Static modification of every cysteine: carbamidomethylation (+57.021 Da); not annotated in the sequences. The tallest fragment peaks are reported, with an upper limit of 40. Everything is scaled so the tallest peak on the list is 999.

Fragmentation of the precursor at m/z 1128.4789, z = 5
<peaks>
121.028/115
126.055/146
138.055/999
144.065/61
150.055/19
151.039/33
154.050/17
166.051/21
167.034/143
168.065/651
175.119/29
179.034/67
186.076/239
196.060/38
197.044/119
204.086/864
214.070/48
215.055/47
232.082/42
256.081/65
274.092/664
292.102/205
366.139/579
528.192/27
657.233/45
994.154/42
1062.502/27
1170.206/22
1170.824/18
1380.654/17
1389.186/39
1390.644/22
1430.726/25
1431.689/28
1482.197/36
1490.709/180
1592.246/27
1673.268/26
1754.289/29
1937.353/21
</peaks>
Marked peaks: none
Likeliest peptide: no peptide assigned
Observed mass: 5637.358 Da

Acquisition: Origin (species): Homo sapiens. Sample conditions: material: serum; clinical group: HLA-conferred type 1 diabetes risk. Proteolysis: trypsin. Spectra were acquired by HCD fragmentation; the instrument was Q Exactive HF.